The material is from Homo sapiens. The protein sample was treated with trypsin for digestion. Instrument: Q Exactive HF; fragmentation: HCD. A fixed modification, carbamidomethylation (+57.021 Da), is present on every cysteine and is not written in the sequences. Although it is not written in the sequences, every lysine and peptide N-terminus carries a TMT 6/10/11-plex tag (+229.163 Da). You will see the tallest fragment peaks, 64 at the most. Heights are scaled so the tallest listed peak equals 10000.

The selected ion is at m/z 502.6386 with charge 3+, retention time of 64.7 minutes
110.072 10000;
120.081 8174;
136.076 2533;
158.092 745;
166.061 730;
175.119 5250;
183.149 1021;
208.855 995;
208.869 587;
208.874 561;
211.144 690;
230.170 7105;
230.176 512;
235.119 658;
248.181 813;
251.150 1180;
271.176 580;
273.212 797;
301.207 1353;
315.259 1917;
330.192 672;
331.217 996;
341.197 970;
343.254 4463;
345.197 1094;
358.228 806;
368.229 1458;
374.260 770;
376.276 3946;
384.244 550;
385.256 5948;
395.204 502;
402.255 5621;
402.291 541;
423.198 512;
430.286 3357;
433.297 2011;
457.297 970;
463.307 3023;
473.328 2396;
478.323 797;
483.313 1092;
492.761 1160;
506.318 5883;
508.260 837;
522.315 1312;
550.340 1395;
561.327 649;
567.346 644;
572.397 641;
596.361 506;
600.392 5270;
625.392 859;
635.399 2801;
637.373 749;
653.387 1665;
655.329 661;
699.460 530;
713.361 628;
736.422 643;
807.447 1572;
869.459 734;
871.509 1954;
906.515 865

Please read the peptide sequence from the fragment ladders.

The precursor, m/z 502.6386 with charge state 3+, has neutral mass 1504.894 Da.

y series (read from the C-terminus; start 19.018, water plus a proton):
y1 175.119: +156.101 = R
y3 385.256: +210.137 = a gap that could be L/I + P
y4 522.315: +137.059 = H
y5 635.399: +113.084 = L/I
y7 807.447: +172.048 = a gap that could be D + G
y8 906.515: +99.068 = V
Last y -> MH+ (whole peptide): 599.39 = an unread stretch

Reading the b ions from the N-terminus, with a proton (1.007) as the start:
b1 301.207: +300.200 = A with the terminal +229.16
b2 402.255: +101.048 = T
b4 600.392: +198.137 = perhaps V + V
b5 699.460: +99.068 = V
b7 871.509: +172.049 = a gap that could be D + G

Together the steps give AT<198.137>V<172.049>LH<210.137>R, with each open stretch written as its mass. Mass does not tell L from I, so L stands for either.

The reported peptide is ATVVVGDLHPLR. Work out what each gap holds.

198.137: VV, 198.137 by calculation
172.049: GD, 172.048 by calculation
210.137: PL, 210.137 by calculation
The peptide's calculated mass is 1504.893 Da.

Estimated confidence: confident
Fragment assignments: imm H (110.072) | y1-NH3 (158.092) | y1 (175.119) | int(PL-CO) (183.149) | int(PL) (211.144) | whole tag (230.170) | int(HP) (235.119) | int(LH) (251.150) | y2-NH3 (271.176) | a1 (273.212) | b1 (301.207) | y3-NH3 (368.229) | a2 (374.260) | b2-H2O (384.244) | y3 (385.256) | b2 (402.255) | int(GDLH) (423.198) | a3 (473.328) | b3-H2O (483.313) | y4 (522.315) | b9^2 (561.327) | a4 (572.397) | b4 (600.392) | y5 (635.399) | b5 (699.460) | y7 (807.447) | b7 (871.509) | y8 (906.515)
Looks chimeric with: IYFTDSSSK (3+, m/z 502.61): y1 (376.276) | y2 (463.307) | b2 (506.318) | y3 (550.340) | y4 (637.373) | b3 (653.387) | b5 (869.459)